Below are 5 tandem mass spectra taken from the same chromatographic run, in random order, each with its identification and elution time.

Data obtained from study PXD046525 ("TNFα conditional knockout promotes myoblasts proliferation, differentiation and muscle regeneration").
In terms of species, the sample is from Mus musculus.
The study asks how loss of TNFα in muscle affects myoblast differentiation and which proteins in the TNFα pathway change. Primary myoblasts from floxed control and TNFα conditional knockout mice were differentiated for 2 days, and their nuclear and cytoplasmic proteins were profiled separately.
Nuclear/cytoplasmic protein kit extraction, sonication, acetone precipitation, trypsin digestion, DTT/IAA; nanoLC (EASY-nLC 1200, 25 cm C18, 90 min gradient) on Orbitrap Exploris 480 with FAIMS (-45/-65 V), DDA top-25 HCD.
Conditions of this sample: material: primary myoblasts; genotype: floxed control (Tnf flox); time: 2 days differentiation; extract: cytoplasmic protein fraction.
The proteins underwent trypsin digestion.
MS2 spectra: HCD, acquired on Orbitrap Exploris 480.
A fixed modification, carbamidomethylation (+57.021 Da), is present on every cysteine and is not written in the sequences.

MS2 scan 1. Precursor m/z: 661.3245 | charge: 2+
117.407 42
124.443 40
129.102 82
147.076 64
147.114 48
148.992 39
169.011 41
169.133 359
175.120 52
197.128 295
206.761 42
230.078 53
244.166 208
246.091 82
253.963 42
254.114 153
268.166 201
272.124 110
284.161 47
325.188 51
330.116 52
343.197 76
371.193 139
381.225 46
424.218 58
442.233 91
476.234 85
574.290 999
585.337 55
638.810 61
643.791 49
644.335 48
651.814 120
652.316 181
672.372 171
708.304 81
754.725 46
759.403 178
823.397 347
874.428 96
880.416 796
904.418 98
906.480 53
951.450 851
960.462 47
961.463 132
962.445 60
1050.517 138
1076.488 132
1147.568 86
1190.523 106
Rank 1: SSPVAGPESEHPK (99%)
Marked peaks: y1 = 147.11, y2 = 244.17, y3 = 381.23, y7 = 823.40, y8 = 880.42, y9 = 951.45, y9²⁺ = 476.23, y10 = 1050.52, y11 = 1147.57, y11²⁺ = 574.29, b3 = 272.12, b4 = 371.19, b5 = 442.23, y1-H2O = 129.10, b3-H2O = 254.11, b5-H2O = 424.22, a2 = 147.08, a4 = 343.20, precursor-H2O²⁺ = 652.32, internal PV-CO = 169.13, internal PV = 197.13, internal PVA = 268.17, internal SPV = 284.16, internal PVAG = 325.19
tR = 9.4 min

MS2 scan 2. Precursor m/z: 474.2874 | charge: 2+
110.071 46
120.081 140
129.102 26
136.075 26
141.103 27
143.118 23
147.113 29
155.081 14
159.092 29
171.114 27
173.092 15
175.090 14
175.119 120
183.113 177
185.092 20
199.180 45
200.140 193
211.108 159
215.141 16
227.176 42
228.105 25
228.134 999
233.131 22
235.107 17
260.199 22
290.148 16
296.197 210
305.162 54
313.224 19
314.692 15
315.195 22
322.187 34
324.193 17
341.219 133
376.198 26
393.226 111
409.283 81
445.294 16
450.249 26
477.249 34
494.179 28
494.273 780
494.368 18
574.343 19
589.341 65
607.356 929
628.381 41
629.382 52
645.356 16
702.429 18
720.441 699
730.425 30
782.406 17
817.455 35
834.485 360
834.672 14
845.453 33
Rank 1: LNILTAFR (99%)
Marked peaks: y1 = 175.12, y2 = 322.19, y3 = 393.23, y4 = 494.27, y5 = 607.36, y6 = 720.44, y7 = 834.49, b2 = 228.13, b3 = 341.22, y2-NH3 = 305.16, y3-NH3 = 376.20, y4-NH3 = 477.25, y5-H2O = 589.34, y6-H2O = 702.43, y7-NH3 = 817.46, b2-NH3 = 211.11, b3-NH3 = 324.19, a2 = 200.14, a3 = 313.22, internal TA-H2O = 155.08, internal TA = 173.09, internal IL-CO = 199.18, internal LT = 215.14, internal IL = 227.18, imm. F = 120.08
tR = 71.8 min

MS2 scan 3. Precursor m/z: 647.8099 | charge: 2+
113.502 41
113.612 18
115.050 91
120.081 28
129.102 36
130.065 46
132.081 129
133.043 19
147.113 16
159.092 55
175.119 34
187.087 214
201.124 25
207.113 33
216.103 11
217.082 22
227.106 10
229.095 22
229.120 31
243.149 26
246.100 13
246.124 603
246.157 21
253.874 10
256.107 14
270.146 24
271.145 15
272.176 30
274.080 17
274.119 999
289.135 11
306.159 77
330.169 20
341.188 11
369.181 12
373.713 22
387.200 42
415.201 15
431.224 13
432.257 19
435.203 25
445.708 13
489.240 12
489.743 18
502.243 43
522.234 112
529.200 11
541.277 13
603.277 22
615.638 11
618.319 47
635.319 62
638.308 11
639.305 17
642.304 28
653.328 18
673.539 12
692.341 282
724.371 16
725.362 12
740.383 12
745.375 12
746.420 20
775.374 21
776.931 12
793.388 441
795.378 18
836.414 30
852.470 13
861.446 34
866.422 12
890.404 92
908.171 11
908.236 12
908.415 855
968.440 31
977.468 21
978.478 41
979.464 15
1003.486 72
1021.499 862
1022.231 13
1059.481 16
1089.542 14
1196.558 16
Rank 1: SWIDTGLSEMR (99%)
Marked peaks: y1 = 175.12, y2 = 306.16, y3 = 435.20, y4 = 522.23, y5 = 635.32, y6 = 692.34, y7 = 793.39, y8 = 908.42, y9 = 1021.50, b2 = 274.12, b3 = 387.20, b5 = 603.28, y2-NH3 = 289.14, y7-H2O = 775.37, y8-H2O = 890.40, y8-H2O²⁺ = 445.71, y9-H2O = 1003.49, y9-H2O²⁺ = 502.24, b2-H2O = 256.11, a2 = 246.12, internal LS = 201.12, internal DT = 217.08, internal ID = 229.12, internal IDT = 330.17, internal WID = 415.20, imm. W = 159.09
tR = 63.4 min

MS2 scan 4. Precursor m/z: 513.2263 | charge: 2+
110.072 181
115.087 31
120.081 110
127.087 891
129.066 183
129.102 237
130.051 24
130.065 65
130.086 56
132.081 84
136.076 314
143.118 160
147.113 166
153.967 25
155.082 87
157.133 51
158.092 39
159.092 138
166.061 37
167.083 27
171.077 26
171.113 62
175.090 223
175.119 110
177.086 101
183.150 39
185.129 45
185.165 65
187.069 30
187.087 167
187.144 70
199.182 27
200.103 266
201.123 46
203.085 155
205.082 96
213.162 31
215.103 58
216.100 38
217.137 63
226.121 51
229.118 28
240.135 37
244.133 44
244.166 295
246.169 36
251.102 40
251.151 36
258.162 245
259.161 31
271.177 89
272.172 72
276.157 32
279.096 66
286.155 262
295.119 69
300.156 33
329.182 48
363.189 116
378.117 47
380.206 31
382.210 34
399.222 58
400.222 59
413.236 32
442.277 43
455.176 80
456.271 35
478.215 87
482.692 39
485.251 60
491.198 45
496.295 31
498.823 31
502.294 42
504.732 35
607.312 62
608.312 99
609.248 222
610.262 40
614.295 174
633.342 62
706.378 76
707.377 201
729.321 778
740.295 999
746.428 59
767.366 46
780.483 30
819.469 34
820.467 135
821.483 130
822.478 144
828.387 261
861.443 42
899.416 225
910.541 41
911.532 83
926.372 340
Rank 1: VWMMDSEK (99%)
Marked peaks: y1 = 147.11, y2 = 276.16, y3 = 363.19, y4 = 478.22, y5 = 609.25, y6 = 740.30, y7 = 926.37, b2 = 286.16, y1-H2O = 129.10, y1-NH3 = 130.09, y7-NH3²⁺ = 455.18, a2 = 258.16, internal MMD = 378.12, imm. W = 159.09
tR = 35.6 min

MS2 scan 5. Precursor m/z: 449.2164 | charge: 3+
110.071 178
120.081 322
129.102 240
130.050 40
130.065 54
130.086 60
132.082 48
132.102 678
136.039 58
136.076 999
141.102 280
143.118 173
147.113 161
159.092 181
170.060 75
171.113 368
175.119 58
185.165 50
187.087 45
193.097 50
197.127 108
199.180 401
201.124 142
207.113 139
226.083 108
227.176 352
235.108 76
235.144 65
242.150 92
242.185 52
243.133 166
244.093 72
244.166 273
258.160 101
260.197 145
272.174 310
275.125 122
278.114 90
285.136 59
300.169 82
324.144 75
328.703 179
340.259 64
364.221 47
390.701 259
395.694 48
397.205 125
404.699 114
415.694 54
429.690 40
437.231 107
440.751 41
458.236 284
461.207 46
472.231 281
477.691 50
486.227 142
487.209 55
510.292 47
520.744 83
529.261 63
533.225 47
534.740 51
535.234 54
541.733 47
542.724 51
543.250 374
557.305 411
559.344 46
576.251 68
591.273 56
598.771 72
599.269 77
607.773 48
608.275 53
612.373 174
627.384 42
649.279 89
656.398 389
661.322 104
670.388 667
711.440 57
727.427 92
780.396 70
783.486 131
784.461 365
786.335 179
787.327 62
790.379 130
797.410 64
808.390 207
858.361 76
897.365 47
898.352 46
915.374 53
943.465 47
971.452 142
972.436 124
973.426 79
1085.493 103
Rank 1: IWHHSFYNEL (99%)
Marked peaks: y1 = 132.10, b2 = 300.17, b3 = 437.23, b5 = 661.32, b6 = 808.39, b6²⁺ = 404.70, b7 = 971.45, b7²⁺ = 486.23, b8 = 1085.49, b8²⁺ = 543.25, b9²⁺ = 607.77, y2-H2O = 243.13, b6-H2O = 790.38, b6-H2O²⁺ = 395.69, b8-NH3²⁺ = 534.74, b9-H2O²⁺ = 598.77, a2 = 272.17, a6 = 780.40, internal WHH = 461.21, internal HSFY = 535.23, imm. H = 110.07, imm. F = 120.08, imm. Y = 136.08, imm. W = 159.09, b9-H2O²⁺ iso1 = 599.27, b9²⁺ iso1 = 608.28
tR = 43.6 min